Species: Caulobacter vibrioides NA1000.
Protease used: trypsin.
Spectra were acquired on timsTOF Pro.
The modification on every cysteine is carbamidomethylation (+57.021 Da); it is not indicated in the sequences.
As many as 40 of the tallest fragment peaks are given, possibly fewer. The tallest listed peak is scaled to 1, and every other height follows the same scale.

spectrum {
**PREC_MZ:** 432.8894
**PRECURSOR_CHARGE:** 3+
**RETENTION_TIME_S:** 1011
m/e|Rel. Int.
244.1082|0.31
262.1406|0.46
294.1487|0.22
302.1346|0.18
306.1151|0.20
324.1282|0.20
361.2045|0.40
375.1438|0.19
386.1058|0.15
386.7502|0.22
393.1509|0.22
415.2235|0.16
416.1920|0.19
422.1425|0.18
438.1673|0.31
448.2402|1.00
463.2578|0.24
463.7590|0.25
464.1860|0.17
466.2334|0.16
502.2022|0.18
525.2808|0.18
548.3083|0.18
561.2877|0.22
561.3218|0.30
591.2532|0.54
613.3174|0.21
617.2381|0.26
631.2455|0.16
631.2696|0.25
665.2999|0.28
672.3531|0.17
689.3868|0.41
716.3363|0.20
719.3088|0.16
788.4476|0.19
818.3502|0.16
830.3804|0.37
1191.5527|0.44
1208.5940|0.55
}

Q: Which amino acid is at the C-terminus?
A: Lysine (K).

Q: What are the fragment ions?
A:
262.1406	y(2) +DK
361.2045	y(3) +V
448.2402	y(4) +S
561.3218	y(5) +I
689.3868	y(6) +Q
788.4476	y(7) +V
463.2578	y(8)²⁺ +H
613.3174	y(11)²⁺ +NEG
672.3531	y(6)-NH3
1208.5940	y(11)-NH3
591.2532	b(6)-NH3
719.3088	b(7)-NH3
302.1346	internal SVD
324.1282	internal EGH
463.7590	y(8)²⁺ M+1

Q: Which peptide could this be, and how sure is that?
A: ANEGHVQISVDK
P(correct): 99%

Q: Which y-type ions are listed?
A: y2, y3, y4, y5, y6, y7, y8 and y11.

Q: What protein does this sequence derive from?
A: Peptidase, M14 family (CCNA_00313, A0A0H3C5L8), residues 477 to 488.

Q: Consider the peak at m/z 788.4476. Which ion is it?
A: Ion: y(7). m/z: 788.4476. Corresponds to the last 7 residues (VQISVDK), charge 1+.